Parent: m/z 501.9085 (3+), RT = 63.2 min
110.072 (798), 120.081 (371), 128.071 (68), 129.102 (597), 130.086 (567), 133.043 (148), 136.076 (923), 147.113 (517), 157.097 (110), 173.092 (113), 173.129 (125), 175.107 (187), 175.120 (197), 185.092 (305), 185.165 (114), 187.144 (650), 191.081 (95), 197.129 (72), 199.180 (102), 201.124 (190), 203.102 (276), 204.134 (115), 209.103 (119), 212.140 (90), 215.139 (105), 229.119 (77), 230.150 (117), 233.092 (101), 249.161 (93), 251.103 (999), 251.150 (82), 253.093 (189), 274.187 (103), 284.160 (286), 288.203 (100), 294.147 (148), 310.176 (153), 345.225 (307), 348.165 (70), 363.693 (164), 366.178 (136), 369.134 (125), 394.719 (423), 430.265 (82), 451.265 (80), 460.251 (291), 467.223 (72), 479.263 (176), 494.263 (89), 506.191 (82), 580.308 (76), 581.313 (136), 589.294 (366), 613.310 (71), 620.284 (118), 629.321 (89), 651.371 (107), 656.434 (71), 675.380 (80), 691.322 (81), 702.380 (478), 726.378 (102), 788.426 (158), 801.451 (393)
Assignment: DYC[Carbamidomethyl]AHHLISLM[Oxidation]K
Assignment confidence: good
Mods: carbamidomethylation on C3 and oxidation on M11
Theoretical neutral mass: 1502.7010 Da
Error: +1.8 ppm
Matched intensity: 40%
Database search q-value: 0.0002
Precursor neutral mass: 1502.704 Da
Order not fixed by the main ion series: D1-Y2, C3-I8, S9-L10
Identified fragments: 110.07 is immonium H, 129.10 is y1-H2O, 130.09 is y1-NH3, 133.04 is immonium C(cam), 136.08 is immonium Y, 147.11 is y1, 230.15 is y2-CH4SO, 251.10 is a2, 294.15 is y2, 369.13 is int. C[Carbamidomethyl]AH, 430.27 is y4-CH4SO, 451.27 is int. HLIS, 494.26 is y4, 506.19 is int. C[Carbamidomethyl]AHH, 581.31 is y10-CH4SO²⁺, 613.31 is y10²⁺, 656.43 is y6-CH4SO

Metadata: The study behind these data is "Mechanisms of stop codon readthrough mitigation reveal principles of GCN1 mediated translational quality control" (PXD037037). The study covers Caenorhabditis elegans and Homo sapiens. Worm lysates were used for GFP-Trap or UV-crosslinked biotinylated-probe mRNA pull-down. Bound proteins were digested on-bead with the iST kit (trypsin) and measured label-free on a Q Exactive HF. The protease here was trypsin. Measured on Q Exactive HF (HCD).